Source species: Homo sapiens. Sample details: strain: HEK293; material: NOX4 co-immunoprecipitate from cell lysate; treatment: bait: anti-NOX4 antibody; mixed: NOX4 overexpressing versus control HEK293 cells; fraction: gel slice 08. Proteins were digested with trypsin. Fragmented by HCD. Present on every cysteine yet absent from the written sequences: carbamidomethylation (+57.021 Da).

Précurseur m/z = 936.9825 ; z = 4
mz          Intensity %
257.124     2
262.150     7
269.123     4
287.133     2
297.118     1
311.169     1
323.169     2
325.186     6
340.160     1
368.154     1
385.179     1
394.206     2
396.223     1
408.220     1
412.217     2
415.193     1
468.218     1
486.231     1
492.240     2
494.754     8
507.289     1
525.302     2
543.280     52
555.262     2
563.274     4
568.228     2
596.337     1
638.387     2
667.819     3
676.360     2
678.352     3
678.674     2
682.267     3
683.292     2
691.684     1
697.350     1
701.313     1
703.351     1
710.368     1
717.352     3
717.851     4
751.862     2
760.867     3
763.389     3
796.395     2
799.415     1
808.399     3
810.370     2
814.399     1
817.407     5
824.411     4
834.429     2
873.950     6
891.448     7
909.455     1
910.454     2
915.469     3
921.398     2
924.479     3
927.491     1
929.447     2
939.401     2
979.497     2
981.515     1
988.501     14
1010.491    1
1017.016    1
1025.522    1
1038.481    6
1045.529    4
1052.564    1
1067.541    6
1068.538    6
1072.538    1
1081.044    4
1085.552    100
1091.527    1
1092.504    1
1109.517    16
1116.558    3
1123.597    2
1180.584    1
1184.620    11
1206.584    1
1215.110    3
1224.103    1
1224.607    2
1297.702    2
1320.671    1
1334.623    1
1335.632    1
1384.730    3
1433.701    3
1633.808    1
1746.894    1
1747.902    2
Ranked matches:
- AETEHNKEVAPQVSLLTQGGAAQSLVPPGASLATESR at M+1 (very likely)
Theoretical neutral mass: 3742.9126 Da; Taxon: Homo sapiens; Order taken from the database: A1-H5, P11-Q12, Q18-G19, T34-E35, S36-R37
Fragment ions: y2+ (262.150), y4+ (492.240), y5+ (563.274), y6+ (676.360), y7+ (763.389), y8+ (834.429), y9+ (891.448), y10+ (988.501), y10++ (494.754), y11+ (1085.552), y11++ (543.280), y12+ (1184.620), y13+ (1297.702), y14+ (1384.730), b5+ (568.228), b6+ (682.267), b7+ (810.370), b8+ (939.401), b9+ (1038.481), b10+ (1109.517), b10++ (555.262), b12+ (1334.623), b12++ (667.819), b13+ (1433.701), b13++ (717.352), b14++ (760.867), b15+ (1633.808), b15++ (817.407), b16+ (1746.894), b16++ (873.950), b17++ (924.479), b19++ (1017.016), b19+++ (678.352), b20++ (1045.529), b20+++ (697.350), b21++ (1081.044), b22++ (1116.558), b23++ (1180.584), b24++ (1224.103), y11-H2O+ (1067.541), y11-NH3+ (1068.538), b8-H2O+ (921.398), b14-H2O++ (751.862), b15-H2O++ (808.399), b17-H2O++ (915.469), b18-H2O++ (979.497), b21-NH3++ (1072.538), b24-H2O++ (1215.110), a9+ (1010.491), int. GGAA (257.124), int. TQG-H2O (269.123), int. TQG (287.133), int. PPGA (323.169), int. PQV (325.186), int. TEH (368.154), int. VAPQ (396.223), int. PQVS (412.217), int. PQVSL (525.302), int. PQVSLL (638.387), b13++ iso1 (717.851), b24++ iso1 (1224.607), b12+ iso1 (1335.632), b16+ iso1 (1747.902)